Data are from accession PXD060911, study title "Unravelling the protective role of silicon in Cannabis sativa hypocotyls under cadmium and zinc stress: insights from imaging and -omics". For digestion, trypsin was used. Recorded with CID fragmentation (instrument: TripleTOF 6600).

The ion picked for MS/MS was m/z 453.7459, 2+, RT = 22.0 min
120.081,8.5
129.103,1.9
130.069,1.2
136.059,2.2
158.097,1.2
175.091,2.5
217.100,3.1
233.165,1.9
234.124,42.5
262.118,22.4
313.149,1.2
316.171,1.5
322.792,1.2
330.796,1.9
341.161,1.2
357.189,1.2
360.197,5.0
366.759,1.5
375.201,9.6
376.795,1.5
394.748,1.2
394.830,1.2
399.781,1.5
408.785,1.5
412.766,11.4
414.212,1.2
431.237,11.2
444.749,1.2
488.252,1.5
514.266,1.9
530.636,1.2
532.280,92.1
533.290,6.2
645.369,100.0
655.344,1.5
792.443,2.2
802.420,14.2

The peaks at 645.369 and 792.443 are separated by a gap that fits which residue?
Gap 147.074: phenylalanine (F), residue mass 147.068.

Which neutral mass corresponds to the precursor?
Mass (neutral) 905.477 Da, computed as (m/z − 1.00728) × 2.

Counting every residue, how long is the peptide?
Its length is 8 residues.

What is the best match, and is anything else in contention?
NFITAQGR (confident)

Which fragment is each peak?
imm. F (120.08), y1-NH3 (158.10), a2 (234.12), b2 (262.12), b3-H2O (357.19), y3 (360.20), b3 (375.20), y4-NH3 (414.21), y4 (431.24), precursor-H2O²⁺ (444.75), y5-H2O (514.27), y5 (532.28), y5 iso1 (533.29), y6 (645.37), y7 (792.44)

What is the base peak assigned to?
What appears at m/z 645.369 is y6, namely the last 6 residues (ITAQGR), charge 1+.

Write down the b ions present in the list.
b2 and b3.

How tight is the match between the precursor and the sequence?
The deviation from the calculated m/z of 453.7432 is +5.9 ppm.

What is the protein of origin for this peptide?
Pectinesterase (G4B88_000155, A0A7J6GKM2), residues 430 to 437 (other genes whose proteins hold it: 1).